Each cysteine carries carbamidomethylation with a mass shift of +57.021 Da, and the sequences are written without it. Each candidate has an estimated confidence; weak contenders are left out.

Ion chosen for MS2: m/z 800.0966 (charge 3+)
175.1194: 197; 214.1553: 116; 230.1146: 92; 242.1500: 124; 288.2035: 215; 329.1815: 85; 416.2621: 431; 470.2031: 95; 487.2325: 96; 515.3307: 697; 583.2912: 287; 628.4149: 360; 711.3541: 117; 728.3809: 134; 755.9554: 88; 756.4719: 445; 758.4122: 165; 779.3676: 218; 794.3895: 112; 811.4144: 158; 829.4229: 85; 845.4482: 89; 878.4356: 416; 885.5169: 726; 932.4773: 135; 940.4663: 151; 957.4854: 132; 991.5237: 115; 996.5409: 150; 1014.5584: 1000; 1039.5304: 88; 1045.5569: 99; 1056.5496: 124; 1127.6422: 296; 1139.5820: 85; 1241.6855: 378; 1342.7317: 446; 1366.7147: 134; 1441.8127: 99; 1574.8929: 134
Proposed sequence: QLMNLQTQVTNLEEQIVQLR - 99%
Molecular formula: C102H176N30O34S | Calculated mass: 2397.2686 Da | Mass error: -0.3 ppm | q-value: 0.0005 | Protein: Keratin 15 (krt15, B0UYS0) | Position in protein: 361-380 | Species: Danio rerio | Observed mass: 2397.268 Da | Residues whose order the peaks leave open: Q1-L2, M3-N4, L5-Q6
Peak assignments:
175.1194: 197 "y1"; 214.1553: 116 "a2"; 230.1146: 92 "internal QT"; 242.1500: 124 "b2"; 288.2035: 215 "y2"; 329.1815: 85 "internal TQV"; 416.2621: 431 "y3"; 470.2031: 95 "b4-NH3"; 487.2325: 96 "b4"; 515.3307: 697 "y4"; 583.2912: 287 "b5-NH3"; 628.4149: 360 "y5"; 711.3541: 117 "b6-NH3"; 728.3809: 134 "b6"; 755.9554: 88 "?"; 756.4719: 445 "y6"; 758.4122: 165 "?"; 779.3676: 218 "?"; 794.3895: 112 "?"; 811.4144: 158 "b7-H2O"; 829.4229: 85 "b7"; 845.4482: 89 "?"; 878.4356: 416 "?"; 885.5169: 726 "y7"; 932.4773: 135 "?"; 940.4663: 151 "?"; 957.4854: 132 "b8"; 991.5237: 115 "?"; 996.5409: 150 "y8-H2O"; 1014.5584: 1000 "y8"; 1039.5304: 88 "b9-NH3"; 1045.5569: 99 "?"; 1056.5496: 124 "b9"; 1127.6422: 296 "y9"; 1139.5820: 85 "b10-H2O"; 1241.6855: 378 "y10"; 1342.7317: 446 "y11"; 1366.7147: 134 "b12-H2O"; 1441.8127: 99 "y12"; 1574.8929: 134 "?"

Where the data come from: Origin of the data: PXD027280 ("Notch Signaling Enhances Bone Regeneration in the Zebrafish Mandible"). Organism of origin: Danio rerio. Sample conditions: material: regenerating mandible tissue. Digestion: trypsin. The peptides were measured on Q Exactive HF. Processing: isotope clusters collapsed and converted to charge 1; other peaks left as measured.